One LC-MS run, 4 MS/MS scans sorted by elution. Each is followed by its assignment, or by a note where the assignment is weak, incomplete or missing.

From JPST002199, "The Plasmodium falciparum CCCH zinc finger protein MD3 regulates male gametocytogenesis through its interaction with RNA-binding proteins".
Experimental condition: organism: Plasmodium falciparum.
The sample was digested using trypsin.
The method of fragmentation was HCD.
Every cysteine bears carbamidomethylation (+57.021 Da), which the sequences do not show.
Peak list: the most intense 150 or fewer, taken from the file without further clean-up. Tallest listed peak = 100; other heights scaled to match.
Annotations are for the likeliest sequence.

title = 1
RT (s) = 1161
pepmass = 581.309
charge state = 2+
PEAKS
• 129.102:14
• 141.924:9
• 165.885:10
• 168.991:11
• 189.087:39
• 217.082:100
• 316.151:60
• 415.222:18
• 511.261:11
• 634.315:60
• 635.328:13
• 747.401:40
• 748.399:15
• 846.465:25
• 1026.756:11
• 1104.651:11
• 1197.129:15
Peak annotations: y7 634.315, y8 747.401, y9 846.465, b2 217.082, b3 316.151, b4 415.222, y1-18 129.102, a2 189.087, y8+i 748.399
Likeliest peptide: SEVVIGSGNTAK
Confidence: 0.90
Termini: one end was not made by the enzyme

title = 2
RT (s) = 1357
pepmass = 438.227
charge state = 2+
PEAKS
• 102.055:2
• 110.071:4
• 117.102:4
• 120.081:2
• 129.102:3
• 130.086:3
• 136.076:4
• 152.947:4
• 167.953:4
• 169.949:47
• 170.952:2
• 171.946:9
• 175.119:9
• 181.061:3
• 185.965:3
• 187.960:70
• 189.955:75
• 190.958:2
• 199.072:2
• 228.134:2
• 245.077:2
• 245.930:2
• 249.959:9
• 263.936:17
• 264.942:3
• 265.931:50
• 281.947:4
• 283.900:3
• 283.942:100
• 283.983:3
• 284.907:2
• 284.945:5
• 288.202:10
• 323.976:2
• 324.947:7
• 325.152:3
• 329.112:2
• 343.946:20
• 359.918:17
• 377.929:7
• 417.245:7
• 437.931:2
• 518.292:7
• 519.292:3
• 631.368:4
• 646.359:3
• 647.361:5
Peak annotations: y1 175.119, y2 288.202, y3 417.245, y4 518.292, b2 245.077, imm(E) 102.055, y4+i 519.292
Likeliest peptide: DEITELR
Confidence: 0.55
Other contenders: EDITEIR [0.05]; EDLTEIR [0.05]

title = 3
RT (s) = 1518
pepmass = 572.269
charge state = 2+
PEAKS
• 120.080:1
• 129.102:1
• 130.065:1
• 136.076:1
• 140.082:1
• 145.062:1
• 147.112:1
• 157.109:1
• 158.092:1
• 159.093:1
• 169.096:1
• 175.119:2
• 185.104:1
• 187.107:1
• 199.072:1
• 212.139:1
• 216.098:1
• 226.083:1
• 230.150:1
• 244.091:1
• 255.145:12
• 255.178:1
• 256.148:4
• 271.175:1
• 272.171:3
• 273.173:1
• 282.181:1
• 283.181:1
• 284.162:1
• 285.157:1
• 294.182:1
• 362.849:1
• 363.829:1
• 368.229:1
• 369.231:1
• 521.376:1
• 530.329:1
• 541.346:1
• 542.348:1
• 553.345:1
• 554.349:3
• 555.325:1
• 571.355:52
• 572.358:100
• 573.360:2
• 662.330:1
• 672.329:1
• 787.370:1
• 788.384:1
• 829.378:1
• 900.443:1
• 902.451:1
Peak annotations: y1 147.112, y2 294.182, y5 672.329, y6 787.370, y7 900.443, b2 244.091, y1-18 129.102, b2-18 226.083, a2 216.098, imm(F) 120.080, imm(Y) 136.076
Likeliest peptide: NEIDTYNFK
Confidence: 0.85

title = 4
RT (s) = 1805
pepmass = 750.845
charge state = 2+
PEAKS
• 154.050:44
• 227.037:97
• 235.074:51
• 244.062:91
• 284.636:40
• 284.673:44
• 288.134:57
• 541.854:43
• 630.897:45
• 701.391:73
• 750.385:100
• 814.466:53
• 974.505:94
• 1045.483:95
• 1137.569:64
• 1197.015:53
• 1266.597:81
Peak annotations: y6 701.391, y7 814.466, y8 974.505, y9 1137.569, y10 1266.597, b2 235.074
Likeliest peptide: SM(ox)EYCIIEVNAR
Confidence: 0.90
Termini: one end was not made by the enzyme